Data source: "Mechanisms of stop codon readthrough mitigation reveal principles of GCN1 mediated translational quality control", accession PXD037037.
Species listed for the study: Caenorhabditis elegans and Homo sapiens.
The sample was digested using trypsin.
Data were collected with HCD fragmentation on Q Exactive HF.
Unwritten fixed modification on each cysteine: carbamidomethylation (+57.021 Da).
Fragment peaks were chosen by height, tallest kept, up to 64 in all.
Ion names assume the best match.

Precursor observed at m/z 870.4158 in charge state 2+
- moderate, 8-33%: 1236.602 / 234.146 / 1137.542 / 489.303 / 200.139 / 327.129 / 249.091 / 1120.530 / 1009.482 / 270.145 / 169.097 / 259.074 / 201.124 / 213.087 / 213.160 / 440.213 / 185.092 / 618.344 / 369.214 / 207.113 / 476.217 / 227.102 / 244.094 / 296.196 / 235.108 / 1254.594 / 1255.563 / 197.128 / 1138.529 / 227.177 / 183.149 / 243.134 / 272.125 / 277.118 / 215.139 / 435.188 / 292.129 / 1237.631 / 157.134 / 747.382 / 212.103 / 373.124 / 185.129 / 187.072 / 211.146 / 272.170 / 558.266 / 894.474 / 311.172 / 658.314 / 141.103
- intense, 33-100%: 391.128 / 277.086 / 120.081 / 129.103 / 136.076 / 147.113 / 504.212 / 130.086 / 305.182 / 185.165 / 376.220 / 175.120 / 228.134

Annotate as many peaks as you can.
  147.113 y1 +K
  234.146 y2 +S
  305.182 y3 +A
  376.220 y4 +A
  489.303 y5 +L
  618.344 y6 +E
  1009.482 y9 +DEF
  1137.542 y10 +Q
  1236.602 y11 +V
  277.086 b2 +M[+15.9949]E
  391.128 b3 +N
  504.212 b4 +L
  129.103 y1-H2O
  130.086 y1-NH3
  213.087 b2-CH4SO
  259.074 b2-H2O
  327.129 b3-CH4SO
  440.213 b4-CH4SO
  249.091 a2
  476.217 a4
  157.134 internal LA-CO
  185.129 internal LA
  185.165 internal LV-CO
  200.139 internal NL-CO
  213.160 internal LV
  215.139 internal EL-CO
  228.134 internal NL
  243.134 internal EL
  244.094 internal EN
  277.118 internal EF
  120.081 imm(F)

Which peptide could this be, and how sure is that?
M[+15.9949]ENLVQDEFELAASK (confidence 99%)

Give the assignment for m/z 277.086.
That peak, m/z 277.086, is b2: the first 2 residues (ME), charge 1+.